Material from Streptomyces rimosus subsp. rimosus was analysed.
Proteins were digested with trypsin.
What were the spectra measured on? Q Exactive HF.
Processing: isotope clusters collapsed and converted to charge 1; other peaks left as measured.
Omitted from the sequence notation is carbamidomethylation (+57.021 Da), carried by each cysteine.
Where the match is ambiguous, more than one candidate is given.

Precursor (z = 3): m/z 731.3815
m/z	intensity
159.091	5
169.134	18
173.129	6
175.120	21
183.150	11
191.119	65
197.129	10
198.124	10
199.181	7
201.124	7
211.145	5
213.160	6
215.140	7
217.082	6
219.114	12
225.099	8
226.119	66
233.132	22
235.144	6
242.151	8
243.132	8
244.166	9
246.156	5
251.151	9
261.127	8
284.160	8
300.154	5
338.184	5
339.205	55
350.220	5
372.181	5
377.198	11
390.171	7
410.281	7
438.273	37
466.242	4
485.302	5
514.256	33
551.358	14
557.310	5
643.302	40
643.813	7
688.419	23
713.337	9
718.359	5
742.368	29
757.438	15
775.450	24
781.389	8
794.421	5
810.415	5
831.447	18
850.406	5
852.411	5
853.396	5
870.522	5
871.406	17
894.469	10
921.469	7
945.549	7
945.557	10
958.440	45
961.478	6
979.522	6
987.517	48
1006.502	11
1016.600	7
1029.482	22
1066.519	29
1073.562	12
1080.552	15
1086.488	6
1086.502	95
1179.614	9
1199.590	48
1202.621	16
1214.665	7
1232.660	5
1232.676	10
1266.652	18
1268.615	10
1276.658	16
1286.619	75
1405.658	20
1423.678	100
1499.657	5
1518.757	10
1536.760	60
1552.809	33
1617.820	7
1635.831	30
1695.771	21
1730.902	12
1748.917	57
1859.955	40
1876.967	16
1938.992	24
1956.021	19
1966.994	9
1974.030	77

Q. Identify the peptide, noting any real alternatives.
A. AFPQLVIHSLGASEVEHMAR
Confidence: 0.99

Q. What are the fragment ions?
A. int. SL-CO (173.129) | y1 (175.120) | a2 (191.119) | int. PQ-CO (198.124) | int. SL (201.124) | int. LV (213.160) | int. SE (217.082) | b2 (219.114) | int. HS (225.099) | int. PQ (226.119) | int. QL (242.151) | y2 (246.156) | int. IH (251.151) | int. IHS (338.184) | int. PQL (339.205) | int. VIH (350.220) | y3 (377.198) | int. PQLV (438.273) | y4 (514.256) | int. PQLVI (551.358) | b5 (557.310) | y5 (643.302) | y12++ (643.813) | int. PQLVIH (688.419) | y6 (742.368) | y7-H2O (853.396) | y7 (871.406) | y8 (958.440) | y18++ (987.517) | y9 (1029.482) | y10 (1086.502) | y11 (1199.590) | y12-H2O (1268.615) | y12 (1286.619) | y13-H2O (1405.658) | y13 (1423.678) | y14-H2O (1518.757) | y14 (1536.760) | y15-H2O (1617.820) | y15 (1635.831) | y16-H2O (1730.902) | y16 (1748.917) | y17-NH3 (1859.955) | y17 (1876.967) | y18-H2O (1956.021) | y18 (1974.030)

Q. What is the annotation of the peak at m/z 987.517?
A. The signal at m/z 987.517 corresponds to y18++, namely the last 18 residues (PQLVIHSLGASEVEHMAR), charge 2+.

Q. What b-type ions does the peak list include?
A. b2 and b5.

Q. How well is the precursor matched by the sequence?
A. Using the theoretical m/z of 731.3809, one obtains an error of +0.8 ppm.

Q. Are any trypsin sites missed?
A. No site was missed.